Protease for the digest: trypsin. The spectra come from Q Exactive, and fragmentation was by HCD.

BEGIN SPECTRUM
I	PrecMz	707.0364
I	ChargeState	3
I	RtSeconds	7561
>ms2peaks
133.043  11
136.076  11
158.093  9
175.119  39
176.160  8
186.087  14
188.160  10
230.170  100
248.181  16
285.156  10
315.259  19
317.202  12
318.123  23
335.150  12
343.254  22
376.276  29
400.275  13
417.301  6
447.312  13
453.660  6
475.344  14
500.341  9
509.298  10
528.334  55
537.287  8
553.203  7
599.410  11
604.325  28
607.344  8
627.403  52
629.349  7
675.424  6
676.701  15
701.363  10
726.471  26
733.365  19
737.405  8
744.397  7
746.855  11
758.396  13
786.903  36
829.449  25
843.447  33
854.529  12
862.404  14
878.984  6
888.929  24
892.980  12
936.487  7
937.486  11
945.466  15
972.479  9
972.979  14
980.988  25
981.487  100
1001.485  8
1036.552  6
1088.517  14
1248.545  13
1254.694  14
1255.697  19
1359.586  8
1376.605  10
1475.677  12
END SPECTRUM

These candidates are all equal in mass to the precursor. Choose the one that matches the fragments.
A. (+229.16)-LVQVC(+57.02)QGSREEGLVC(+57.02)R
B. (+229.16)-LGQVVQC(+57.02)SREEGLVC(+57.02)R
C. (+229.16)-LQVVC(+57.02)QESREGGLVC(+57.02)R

Result: B, (+229.16)-LGQVVQC(+57.02)SREEGLVC(+57.02)R.

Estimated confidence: very strong, 99%
Matched peaks:
175.119  y1
335.150  y2
604.325  y5
733.365  y6
862.404  y7
746.855  y12++
888.929  y15++
343.254  b1
400.275  b2
528.334  b3
627.403  b4
726.471  b5
854.529  b6
629.349  b9++
758.396  b11++
786.903  b12++
843.447  b13++
892.980  b14++
158.093  y1-NH3
318.123  y2-NH3
1001.485  y8-NH3
1088.517  y9-NH3
1248.545  y10-NH3
1376.605  y11-NH3
1475.677  y12-NH3
315.259  a1
500.341  a3
599.410  a4
701.363  prec-NH3+++
186.087  internal-GQ
285.156  internal-GQV
133.043  immonium C(cam)
230.170  tag ion